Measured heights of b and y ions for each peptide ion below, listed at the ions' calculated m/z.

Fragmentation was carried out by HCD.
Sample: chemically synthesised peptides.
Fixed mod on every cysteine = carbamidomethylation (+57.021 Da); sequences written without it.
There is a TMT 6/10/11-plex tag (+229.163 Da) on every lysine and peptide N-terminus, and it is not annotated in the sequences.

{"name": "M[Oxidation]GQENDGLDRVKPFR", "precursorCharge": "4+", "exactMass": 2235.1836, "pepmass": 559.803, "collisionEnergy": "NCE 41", "MZ": [175.119,322.187,344.561,377.206,382.903,388.753,419.240,420.598,434.227,438.287,439.605,477.947,515.961,516.337,558.976,562.286,573.851,601.662,620.669,630.393,639.008,658.904,691.328,716.417,773.439,837.960,930.500], "intensity": [33,2,26,5,1,8,13,1,4,13,100,2,8,7,2,4,2,1,10,1,2,14,1,4,4,4,5], "assignment": ["y1","y2","y6+++","b1","y7+++","y4++","y3","y8+++","b2","y5++","y9+++","y10+++","y11+++","y6++","y12+++","b3","y7++","y13+++","y14+++","y8++","b13+++","y9++","b4","y10++","y11++","y12++","y14++"]}

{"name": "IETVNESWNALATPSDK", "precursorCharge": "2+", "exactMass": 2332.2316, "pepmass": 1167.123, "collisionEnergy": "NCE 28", "MZ": [343.254,376.276,472.297,491.303,573.345,578.335,672.413,675.387,776.435,786.456,847.472,915.498,960.556,1002.531,1031.593,1145.636,1188.610,1302.653,1331.716,1373.690,1418.748,1486.774,1547.790,1557.811,1658.859,1661.833,1861.949,1957.970,1990.992], "intensity": [13,54,15,5,9,3,22,100,41,9,32,22,16,11,9,21,9,9,6,14,8,13,2,13,14,4,1,4,1], "assignment": ["b1","y1","b2","y2","b3","y3","b4","y4","y5","b5","y6","b6","y7","b7","y8","y9","b8","b9","y10","b10","y11","b11","y12","b12","b13","y13","y15","b16","y16"]}

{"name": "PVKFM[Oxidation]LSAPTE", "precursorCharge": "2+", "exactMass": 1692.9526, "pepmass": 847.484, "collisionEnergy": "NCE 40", "MZ": [148.060,249.108,346.161,417.198,426.291,539.330,595.872,639.388,674.907,783.549,930.618,1077.653,1277.769], "intensity": [18,84,100,12,33,49,30,51,12,33,28,4,7], "assignment": ["y1","y2","y3","y4","b2","b5++","b6++","b7++","b8++","b3","b4","b5","b7"]}

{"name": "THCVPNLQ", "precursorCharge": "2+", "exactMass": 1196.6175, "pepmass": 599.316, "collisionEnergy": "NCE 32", "MZ": [147.076,260.160,331.218,364.192,374.203,412.718,468.277,469.739,471.256,526.281,570.325,628.307,727.376,938.472,1051.556], "intensity": [28,23,3,40,3,4,11,91,57,33,2,39,100,12,5], "assignment": ["y1","y2","b1","b4++","y3","b5++","b2","b6++","y4","b7++","y5","b3","b4","b6","b7"]}

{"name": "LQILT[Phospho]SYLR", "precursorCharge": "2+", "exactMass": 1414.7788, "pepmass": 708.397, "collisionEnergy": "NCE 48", "MZ": [175.119,288.203,343.254,451.266,471.313,538.298,584.397,697.481], "intensity": [95,13,64,6,100,10,33,5], "assignment": ["y1","y2","b1","y3","b2","y4","b3","b4"]}

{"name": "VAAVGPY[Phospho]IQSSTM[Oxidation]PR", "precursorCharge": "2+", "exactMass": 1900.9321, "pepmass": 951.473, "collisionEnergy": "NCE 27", "MZ": [175.119,272.172,329.239,400.276,419.207,471.313,520.255,570.381,607.287,627.403,638.276,666.786,694.319,716.321,822.377,935.461,967.485,1080.569,1208.628,1275.544,1332.565,1431.634,1502.671,1573.708], "intensity": [2,19,40,32,4,52,3,100,4,32,1,4,5,1,4,2,2,4,4,12,46,10,8,11], "assignment": ["y1","y2","b1","b2","y3","b3","y4","b4","y5","b5","y10++","y11++","y6","y12++","y7","y8","b7","b8","b9","y10","y11","y12","y13","y14"]}

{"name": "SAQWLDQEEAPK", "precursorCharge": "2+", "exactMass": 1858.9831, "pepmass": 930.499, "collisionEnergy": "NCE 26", "MZ": [317.202,376.276,388.239,473.328,516.298,544.366,673.408,702.377,802.451,815.461,1045.536,1158.620,1187.589,1316.632,1344.700,1387.669,1472.758], "intensity": [11,10,15,100,32,37,15,20,8,16,16,11,6,12,6,17,2], "assignment": ["b1","y1","b2","y2","b3","y3","y4","b4","y5","b5","y7","y8","b8","b9","y9","b10","y10"]}

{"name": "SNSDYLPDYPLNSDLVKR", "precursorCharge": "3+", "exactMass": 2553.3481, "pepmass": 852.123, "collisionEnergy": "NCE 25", "MZ": [175.119,266.692,317.202,372.768,430.282,431.245,473.798,518.277,530.819,633.304,635.888,717.419,744.529,796.367,823.459,880.001,909.452,946.588,961.533,1019.046,1060.631,1119.584,1121.531,1173.715,1190.625,1270.768,1284.595,1645.911,1810.833], "intensity": [5,1,2,31,2,2,2,2,1,23,15,100,1,12,26,5,29,2,25,2,3,3,49,2,9,7,9,2,3], "assignment": ["y1","y2++","b1","y4++","y5++","b2","y6++","b3","y7++","b4","y9++","y10++","y4","b5","y12++","y13++","b6","y6","y14++","y15++","y7","y17++","b8","y8","b17++","y9","b9","y12","b14"]}

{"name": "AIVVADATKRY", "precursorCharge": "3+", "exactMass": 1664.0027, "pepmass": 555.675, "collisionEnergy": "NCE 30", "MZ": [301.207,414.291,434.266,491.780,513.360,576.832,612.428,626.367,664.421,682.909,798.492], "intensity": [4,4,100,1,8,2,4,3,2,3,14], "assignment": ["b1","b2","y5++","y6++","b3","y8++","b4","y9++","b9++","y10++","b6"]}

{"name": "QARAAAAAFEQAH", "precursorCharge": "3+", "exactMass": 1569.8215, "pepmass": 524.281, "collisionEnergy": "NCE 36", "MZ": [120.081,156.077,227.114,293.187,355.172,358.229,364.224,399.743,435.261,470.780,484.215,544.314,608.835,672.865,708.383,869.515,940.553,1087.621,1216.664], "intensity": [13,100,20,4,2,2,1,2,8,32,1,28,45,31,8,1,4,2,5], "assignment": ["imm F","y1","y2","b3++","y3","b1","b5++","b6++","b7++","b8++","y4","b9++","b10++","b11++","b12++","b7","b8","b9","b10"]}

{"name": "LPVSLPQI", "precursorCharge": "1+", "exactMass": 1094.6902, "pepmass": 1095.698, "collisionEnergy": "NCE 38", "MZ": [260.160,343.254,357.213,440.307,470.297,539.375,626.407,739.492], "intensity": [4,100,25,14,1,23,62,10], "assignment": ["y2","b1","y3","b2","y4","b3","b4","b5"]}

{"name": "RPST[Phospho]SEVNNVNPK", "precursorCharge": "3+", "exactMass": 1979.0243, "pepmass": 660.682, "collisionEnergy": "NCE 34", "MZ": [237.168,285.682,294.189,376.189,376.276,386.271,419.705,473.328,484.226,533.760,570.356,587.371,590.782,647.803,686.440,697.337,754.359,800.483,914.526,1013.594,1066.513,1180.556,1229.669,1294.599], "intensity": [11,3,4,2,33,12,2,100,14,9,6,49,14,37,10,9,7,5,6,2,2,2,2,1], "assignment": ["y2++","b3++","y3++","b4++","y1","b1","b5++","y2","b6++","b7++","b3","y3","b8++","b9++","y4","b10++","b11++","y5","y6","y7","b7","b8","y9","b9"]}